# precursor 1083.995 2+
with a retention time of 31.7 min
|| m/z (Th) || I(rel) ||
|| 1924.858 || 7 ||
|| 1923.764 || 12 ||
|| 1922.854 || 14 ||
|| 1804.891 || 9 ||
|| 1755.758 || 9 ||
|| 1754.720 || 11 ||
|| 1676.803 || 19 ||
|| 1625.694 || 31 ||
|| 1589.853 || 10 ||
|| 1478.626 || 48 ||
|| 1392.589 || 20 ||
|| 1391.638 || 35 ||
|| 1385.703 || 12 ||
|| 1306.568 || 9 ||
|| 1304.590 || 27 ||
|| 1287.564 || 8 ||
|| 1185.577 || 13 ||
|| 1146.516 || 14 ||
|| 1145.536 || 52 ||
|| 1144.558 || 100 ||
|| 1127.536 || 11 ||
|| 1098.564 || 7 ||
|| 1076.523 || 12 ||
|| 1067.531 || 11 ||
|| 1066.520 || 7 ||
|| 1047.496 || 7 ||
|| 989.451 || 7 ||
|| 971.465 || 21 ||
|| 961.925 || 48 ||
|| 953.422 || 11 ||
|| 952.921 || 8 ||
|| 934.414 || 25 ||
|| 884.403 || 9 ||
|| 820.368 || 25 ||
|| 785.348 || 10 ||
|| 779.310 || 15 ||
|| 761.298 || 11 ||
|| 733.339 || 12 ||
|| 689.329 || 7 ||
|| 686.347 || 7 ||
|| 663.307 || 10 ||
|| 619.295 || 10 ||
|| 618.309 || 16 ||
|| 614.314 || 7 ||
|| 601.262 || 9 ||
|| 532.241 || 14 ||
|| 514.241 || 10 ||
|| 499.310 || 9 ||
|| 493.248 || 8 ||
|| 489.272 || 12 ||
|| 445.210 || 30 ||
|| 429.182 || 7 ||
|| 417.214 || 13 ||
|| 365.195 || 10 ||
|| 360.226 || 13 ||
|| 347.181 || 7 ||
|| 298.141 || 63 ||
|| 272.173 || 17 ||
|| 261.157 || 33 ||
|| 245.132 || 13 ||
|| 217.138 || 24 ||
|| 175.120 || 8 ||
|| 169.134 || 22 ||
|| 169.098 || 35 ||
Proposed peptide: IMPAEFSSC(cam)PLNSDEEVNK (very high, 99%)
Theoretical neutral mass: 2165.9609 Da | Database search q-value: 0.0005 | Protein: Ester hydrolase C11orf54 (C11orf54, Q9H0W9) | Position in protein: 218-236 | Species: Homo sapiens
Peaks accounted for: 1144.558 (y10), 298.141 (internal-PAE), 1478.626 (y13), 961.925 (y17++), 1391.638 (y12), 169.098 (internal-PA), 261.157 (y2), 1625.694 (y14), 445.210 (internal-PAEF), 1304.590 (y11), 934.414 (y8), 820.368 (y7), 217.138 (a2), 618.309 (y5), 532.241 (internal-PAEFS), 1922.854 (y17), 245.132 (b2), 360.226 (y3), 733.339 (y6), 489.272 (y4), 953.422 (y17-NH3++), 1127.536 (y10-NH3), 1754.720 (y15), 952.921 (y17-H2O++), 1287.564 (y11-NH3), 429.182 (internal-MPAE), 689.329 (b6), 1047.496 (y9)

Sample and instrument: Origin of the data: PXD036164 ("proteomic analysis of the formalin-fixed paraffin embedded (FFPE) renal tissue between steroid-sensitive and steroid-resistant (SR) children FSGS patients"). The sample under study is from Homo sapiens. Sample conditions: material: kidney biopsy, formalin-fixed paraffin-embedded; clinical group: focal segmental glomerulosclerosis (children). Proteins were proteolysed with trypsin. Fragmentation: HCD; instrument: Q Exactive HF.